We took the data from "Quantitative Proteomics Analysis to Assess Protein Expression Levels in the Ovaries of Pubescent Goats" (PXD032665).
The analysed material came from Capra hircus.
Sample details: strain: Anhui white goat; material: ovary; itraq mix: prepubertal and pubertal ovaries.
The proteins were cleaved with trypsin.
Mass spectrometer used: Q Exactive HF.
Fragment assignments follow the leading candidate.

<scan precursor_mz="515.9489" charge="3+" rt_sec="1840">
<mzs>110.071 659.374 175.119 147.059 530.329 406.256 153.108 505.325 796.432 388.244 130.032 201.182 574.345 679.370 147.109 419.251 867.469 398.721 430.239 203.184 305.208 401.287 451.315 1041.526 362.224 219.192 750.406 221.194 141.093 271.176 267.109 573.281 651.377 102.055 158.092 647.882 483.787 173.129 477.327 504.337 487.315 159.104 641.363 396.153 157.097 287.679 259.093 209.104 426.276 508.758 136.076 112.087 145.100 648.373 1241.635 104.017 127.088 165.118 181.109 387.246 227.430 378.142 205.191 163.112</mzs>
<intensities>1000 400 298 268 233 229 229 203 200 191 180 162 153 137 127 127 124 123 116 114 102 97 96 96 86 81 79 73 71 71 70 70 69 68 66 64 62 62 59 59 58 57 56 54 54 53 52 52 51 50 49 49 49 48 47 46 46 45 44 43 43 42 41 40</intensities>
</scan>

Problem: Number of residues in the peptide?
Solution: It has 10 residues.

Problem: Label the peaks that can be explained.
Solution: y1 +R at 175.119, y3 +LL at 401.287, y4 +E at 530.329, y5 +E at 659.374, y6 +H at 796.432, y6²⁺ at 398.721, y7 +A at 867.469, y8 +C(pam) at 1041.526, b1 +(itraq8)-T at 406.256, b2 +V at 505.325, b3 +C(pam) at 679.370, b4 +A at 750.406, b6²⁺ +HE at 508.758, b7²⁺ +E at 573.281, y1-NH3 at 158.092, y2-NH3 at 271.176, y5-H2O at 641.363, b2-H2O at 487.315, a2 at 477.327, a3 at 651.377, AH-CO internal at 181.109, AH internal at 209.104, EE internal at 259.093, HE internal at 267.109, HEE-H2O internal at 378.142, HEE internal at 396.153, E immonium at 102.055, H immonium at 110.071, R-NH3 immonium at 112.087

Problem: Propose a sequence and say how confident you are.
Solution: (itraq8)-TVC(pam)AHEELLR (good, 90%)

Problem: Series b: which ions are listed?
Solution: b1, b2, b3, b4, b6 and b7.

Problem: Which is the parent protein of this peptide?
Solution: Microfibril associated protein 2 (MFAP2, A0A452F4U8), residues 142 to 151.

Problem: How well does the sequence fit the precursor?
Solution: Since the calculated m/z is 515.9502, the error works out to -2.5 ppm.

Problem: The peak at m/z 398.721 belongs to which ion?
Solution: m/z 398.721, ion y6²⁺, the last 6 residues (HEELLR), charge 2+.